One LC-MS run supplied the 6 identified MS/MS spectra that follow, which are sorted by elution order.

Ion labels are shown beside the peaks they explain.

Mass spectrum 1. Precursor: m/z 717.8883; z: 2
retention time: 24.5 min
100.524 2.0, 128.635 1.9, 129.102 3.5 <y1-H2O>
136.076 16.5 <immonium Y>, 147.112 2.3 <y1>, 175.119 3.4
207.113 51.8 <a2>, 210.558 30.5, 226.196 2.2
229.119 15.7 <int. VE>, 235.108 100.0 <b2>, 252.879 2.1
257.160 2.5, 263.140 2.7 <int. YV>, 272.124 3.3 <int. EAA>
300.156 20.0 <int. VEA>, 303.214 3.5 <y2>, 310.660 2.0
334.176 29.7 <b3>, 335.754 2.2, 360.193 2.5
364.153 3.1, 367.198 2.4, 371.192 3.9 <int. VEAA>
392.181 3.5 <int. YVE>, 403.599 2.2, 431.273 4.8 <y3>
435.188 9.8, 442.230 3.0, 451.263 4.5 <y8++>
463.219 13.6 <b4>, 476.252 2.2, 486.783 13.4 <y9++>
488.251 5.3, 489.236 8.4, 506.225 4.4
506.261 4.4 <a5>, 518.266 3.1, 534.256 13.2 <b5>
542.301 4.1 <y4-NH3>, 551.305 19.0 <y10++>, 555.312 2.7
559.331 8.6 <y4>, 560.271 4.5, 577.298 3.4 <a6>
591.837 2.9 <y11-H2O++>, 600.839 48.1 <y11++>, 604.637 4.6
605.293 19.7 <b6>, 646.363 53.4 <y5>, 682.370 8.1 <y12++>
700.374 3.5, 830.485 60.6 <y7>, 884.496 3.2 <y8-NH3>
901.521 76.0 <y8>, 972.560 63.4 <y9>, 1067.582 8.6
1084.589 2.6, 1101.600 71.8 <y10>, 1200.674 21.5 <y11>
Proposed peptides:
1) AYVEAALASQQRK (prob. 0.99)

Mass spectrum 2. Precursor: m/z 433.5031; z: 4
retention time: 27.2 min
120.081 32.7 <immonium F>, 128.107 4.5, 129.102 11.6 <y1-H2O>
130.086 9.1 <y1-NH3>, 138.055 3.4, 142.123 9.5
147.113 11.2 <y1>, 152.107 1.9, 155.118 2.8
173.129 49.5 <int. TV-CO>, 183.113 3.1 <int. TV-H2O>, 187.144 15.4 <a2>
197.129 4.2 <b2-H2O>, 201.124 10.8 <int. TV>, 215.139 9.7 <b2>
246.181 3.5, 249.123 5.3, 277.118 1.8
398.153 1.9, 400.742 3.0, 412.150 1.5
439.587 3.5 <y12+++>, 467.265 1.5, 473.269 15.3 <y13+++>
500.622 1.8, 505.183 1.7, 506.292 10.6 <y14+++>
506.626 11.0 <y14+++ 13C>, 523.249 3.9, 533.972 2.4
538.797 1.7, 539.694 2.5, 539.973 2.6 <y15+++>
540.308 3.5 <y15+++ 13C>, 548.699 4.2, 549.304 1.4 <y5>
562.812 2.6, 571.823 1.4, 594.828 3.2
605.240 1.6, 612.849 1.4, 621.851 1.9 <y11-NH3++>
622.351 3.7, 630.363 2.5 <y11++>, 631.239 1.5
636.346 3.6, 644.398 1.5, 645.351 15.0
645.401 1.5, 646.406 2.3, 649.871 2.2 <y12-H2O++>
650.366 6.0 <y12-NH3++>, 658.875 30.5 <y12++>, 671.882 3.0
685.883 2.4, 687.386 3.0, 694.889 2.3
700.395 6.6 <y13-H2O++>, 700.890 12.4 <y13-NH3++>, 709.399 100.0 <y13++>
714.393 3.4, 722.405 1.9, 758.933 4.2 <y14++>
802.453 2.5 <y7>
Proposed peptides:
1) ITVTGSTLRPRPASFK (prob. 0.99)

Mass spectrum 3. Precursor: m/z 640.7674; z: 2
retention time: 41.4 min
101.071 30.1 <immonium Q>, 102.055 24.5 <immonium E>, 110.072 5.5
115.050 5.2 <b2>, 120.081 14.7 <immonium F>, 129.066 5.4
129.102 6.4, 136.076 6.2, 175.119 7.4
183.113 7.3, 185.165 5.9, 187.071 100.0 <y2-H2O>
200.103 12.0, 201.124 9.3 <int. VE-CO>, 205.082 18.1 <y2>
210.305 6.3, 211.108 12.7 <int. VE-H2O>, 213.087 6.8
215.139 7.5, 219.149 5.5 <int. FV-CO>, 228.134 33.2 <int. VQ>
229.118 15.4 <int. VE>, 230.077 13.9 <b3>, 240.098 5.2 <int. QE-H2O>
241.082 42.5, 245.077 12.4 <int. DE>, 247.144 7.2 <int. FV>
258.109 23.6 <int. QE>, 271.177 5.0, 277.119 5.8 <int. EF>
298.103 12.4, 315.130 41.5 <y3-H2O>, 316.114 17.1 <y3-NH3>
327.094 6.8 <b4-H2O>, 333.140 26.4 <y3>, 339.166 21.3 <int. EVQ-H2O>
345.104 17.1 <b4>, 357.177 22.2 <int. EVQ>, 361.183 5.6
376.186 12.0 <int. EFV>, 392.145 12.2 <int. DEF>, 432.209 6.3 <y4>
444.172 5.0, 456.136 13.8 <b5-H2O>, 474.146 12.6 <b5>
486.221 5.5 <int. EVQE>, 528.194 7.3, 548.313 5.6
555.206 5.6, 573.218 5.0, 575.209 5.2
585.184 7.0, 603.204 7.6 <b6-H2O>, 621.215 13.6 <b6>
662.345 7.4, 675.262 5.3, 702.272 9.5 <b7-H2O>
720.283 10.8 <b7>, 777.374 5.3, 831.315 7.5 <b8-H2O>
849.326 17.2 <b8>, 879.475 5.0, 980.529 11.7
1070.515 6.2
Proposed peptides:
1) GGDDEFVEVQEG (prob. 0.99)

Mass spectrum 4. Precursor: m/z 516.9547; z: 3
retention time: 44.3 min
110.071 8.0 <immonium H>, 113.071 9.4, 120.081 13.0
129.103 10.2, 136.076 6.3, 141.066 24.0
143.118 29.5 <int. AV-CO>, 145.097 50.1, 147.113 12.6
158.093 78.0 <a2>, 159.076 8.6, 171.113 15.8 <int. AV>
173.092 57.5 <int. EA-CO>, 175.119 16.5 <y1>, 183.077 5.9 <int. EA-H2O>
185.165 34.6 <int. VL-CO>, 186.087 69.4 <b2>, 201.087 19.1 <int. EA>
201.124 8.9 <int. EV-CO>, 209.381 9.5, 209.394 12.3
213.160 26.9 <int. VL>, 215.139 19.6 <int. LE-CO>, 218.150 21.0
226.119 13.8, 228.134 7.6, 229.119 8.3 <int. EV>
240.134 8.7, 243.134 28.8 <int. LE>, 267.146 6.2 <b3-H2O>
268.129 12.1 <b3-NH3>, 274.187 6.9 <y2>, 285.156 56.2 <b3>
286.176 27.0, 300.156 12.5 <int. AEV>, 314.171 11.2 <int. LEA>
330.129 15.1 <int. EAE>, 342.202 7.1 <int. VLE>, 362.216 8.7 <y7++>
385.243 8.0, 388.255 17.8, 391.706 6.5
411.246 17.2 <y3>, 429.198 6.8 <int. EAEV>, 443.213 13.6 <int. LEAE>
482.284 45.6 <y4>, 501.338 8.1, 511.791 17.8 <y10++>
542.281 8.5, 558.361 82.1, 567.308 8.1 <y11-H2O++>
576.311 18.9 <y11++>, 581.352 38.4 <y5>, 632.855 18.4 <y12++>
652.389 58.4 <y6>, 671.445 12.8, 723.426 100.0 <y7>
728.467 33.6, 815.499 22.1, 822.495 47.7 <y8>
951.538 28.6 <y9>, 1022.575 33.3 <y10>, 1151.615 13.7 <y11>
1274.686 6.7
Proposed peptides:
1) NAVLEAEVAAVAHVR (prob. 0.99)

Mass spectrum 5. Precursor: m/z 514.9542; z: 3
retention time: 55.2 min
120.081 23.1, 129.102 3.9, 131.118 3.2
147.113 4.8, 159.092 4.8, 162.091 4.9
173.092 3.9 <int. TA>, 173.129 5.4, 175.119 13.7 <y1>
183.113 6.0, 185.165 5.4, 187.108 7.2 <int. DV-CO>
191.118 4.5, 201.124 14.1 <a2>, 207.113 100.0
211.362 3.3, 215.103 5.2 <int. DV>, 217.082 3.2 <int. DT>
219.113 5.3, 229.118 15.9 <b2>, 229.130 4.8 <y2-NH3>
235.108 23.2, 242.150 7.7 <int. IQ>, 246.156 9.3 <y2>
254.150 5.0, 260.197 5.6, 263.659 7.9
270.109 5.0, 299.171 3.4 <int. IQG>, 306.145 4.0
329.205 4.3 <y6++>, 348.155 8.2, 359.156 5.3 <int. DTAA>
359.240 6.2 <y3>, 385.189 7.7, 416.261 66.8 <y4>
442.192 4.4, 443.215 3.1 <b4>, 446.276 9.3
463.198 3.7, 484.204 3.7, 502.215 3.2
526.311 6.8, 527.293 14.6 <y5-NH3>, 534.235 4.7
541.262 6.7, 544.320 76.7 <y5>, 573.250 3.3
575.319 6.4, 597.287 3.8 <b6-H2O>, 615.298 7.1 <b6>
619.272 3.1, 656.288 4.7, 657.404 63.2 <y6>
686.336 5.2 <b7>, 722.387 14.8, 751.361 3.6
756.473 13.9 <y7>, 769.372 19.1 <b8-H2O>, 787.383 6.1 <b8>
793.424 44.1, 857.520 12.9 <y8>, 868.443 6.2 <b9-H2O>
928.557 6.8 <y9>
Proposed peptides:
1) LDVDTAATVIQGIAR (prob. 0.99)

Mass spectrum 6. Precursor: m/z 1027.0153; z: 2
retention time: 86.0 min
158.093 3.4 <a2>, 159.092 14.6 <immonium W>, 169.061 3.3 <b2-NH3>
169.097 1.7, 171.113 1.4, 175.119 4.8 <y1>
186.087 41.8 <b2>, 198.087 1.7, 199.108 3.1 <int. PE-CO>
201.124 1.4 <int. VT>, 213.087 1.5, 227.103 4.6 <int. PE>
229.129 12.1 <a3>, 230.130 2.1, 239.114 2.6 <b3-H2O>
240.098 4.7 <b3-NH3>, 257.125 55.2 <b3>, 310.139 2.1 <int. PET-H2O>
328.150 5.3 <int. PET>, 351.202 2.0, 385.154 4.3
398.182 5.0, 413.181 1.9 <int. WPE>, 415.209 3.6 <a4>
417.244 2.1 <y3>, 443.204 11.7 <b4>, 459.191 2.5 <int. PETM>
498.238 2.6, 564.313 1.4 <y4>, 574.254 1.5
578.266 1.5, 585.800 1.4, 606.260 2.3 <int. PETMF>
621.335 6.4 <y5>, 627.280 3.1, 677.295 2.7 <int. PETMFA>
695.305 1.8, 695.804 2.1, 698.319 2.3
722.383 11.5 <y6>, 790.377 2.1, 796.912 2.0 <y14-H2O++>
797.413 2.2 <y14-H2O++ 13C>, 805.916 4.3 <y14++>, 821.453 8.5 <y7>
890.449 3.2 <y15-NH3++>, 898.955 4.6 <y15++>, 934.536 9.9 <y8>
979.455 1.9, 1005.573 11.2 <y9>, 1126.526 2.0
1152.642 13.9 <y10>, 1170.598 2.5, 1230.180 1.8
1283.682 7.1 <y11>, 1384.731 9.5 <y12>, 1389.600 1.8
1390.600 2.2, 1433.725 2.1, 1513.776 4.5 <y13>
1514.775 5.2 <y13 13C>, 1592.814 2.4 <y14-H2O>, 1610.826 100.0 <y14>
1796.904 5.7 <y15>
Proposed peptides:
1) NAAWPETMFALVTGFLER (prob. 0.99)

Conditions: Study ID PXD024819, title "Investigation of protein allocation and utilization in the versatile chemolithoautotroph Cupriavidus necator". The biological source of the sample is Cupriavidus necator H16. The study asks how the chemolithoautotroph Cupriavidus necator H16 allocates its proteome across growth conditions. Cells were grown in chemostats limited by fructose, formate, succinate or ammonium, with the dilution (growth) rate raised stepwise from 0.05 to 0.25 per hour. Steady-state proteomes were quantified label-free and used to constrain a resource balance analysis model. Sample conditions: strain: H16 (DSM 428); genome: GCA_000009285.2; material: whole cells; setting: chemostat steady state; medium: minimal medium, ammonium limitation (fructose carbon source); dilution rate: 0.20 per hour. The sample was digested using trypsin. How were the spectra acquired? On Q Exactive HF, using HCD.